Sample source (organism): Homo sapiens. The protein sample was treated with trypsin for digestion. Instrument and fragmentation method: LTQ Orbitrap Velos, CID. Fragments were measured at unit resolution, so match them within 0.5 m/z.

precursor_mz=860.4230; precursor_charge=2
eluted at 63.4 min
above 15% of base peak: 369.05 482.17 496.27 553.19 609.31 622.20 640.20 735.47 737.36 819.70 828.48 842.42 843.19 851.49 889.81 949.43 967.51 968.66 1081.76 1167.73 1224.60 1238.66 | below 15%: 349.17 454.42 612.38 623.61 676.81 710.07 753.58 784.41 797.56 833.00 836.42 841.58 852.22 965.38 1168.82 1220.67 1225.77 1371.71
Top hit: [Gln->pyro-Glu]-QQEIASITEQLM[Oxidation]TTK (firm, 99%)
Calculated monoisotopic mass: 1718.8397 Da; Explained intensity: 63%; Bond coverage: 9 of 14; Measured neutral mass: 1718.831 Da; Stretches of unproven order: Q1-E3, T8-E9, T13-K15
Fragment matches: y3 349.17, y4 496.27, y5 609.31, y6 737.36, y8 967.51, y10 1167.73, y11 1238.66, y12^2 676.81, b3 369.05, b4 482.17, b5 553.19, b6 640.20, b11 1224.60, b12 1371.71, y8-18 949.43, y11-18 1220.67, b6-18 622.20, b8-18 836.42, b9-18 965.38, a6 612.38, parent-18^2 851.49, y8 M+1 968.66, y10 M+1 1168.82, b11 M+1 1225.77